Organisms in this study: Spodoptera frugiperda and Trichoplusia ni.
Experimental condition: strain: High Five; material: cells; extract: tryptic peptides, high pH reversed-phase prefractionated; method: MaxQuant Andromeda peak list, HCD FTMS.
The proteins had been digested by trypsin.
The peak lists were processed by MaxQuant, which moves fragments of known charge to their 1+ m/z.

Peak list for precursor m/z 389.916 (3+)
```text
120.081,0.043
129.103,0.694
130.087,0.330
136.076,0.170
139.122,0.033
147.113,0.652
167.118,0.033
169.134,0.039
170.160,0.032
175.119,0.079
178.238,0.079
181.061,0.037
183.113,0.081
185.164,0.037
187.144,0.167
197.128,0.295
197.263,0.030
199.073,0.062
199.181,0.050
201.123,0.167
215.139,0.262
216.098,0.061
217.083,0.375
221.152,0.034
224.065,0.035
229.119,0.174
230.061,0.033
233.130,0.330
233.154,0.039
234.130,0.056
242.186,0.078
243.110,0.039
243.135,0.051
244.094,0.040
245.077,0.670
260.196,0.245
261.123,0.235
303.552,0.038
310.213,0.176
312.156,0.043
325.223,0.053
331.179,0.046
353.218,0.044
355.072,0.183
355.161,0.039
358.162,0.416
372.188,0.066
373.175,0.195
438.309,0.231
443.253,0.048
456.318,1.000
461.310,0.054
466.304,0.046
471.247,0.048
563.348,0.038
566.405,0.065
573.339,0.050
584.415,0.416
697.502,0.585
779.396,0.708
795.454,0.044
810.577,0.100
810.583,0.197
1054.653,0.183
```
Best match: LDEIIKPVIK (prob. 0.75) / LDEIIKPVLK (prob. 0.25)
I/L variants: identical fragment masses.
Observed mass: 1166.726 Da
Annotated peaks (best match):
129.103	y1-18
130.087	y1-17
147.113	y1
169.134	internal PV-28
197.128	internal PV
201.123	a2
215.139	internal EI-28
217.083	internal DE-28
229.119	b2
242.186	y2-18
243.135	internal EI
245.077	internal DE
260.196	y2
310.213	internal PVI
325.223	internal KPV
358.162	b3
438.309	y4-18
443.253	a4
456.318	y4
461.310	y8-18(2+)
471.247	b4
584.415	y5
697.502	y6
810.583	y7
1054.653	y9